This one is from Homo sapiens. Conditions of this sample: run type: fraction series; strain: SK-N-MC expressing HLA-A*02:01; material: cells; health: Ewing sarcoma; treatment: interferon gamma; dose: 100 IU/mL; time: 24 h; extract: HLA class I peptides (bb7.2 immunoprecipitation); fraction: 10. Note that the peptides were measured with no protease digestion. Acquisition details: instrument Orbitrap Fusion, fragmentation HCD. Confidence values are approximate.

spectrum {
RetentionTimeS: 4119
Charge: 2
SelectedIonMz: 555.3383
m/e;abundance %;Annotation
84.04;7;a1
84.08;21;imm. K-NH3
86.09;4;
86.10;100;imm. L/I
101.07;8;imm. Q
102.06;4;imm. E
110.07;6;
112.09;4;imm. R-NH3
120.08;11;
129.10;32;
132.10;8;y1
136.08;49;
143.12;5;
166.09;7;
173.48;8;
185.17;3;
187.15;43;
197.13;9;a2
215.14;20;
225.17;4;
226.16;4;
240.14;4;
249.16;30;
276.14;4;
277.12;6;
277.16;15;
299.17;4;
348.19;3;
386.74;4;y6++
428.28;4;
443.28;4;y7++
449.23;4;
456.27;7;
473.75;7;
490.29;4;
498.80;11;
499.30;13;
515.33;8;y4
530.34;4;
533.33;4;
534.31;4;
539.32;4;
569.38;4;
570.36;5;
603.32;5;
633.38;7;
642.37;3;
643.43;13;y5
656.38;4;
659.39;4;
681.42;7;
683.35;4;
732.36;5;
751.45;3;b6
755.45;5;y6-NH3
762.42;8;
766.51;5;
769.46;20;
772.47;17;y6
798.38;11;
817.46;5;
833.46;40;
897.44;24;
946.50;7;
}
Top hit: (pyro)-QLIEKRLNL, probability 0.99
Modifications: cyclisation to pyroglutamate on the N-terminus | Chemical formula: C50H88N14O14 | Precursor mass error: +1.4 ppm | Cleavages seen: 6 of 8 | Protein's organism: Homo sapiens | Observed mass: 1108.662 Da
Probable co-eluting peptide: TLVDM(ox)KIEF/2 at m/z 556.29, with y1 166.09, b2 215.14, y5 683.35, y6 798.38, b7 817.46, y7 897.44, b8 946.50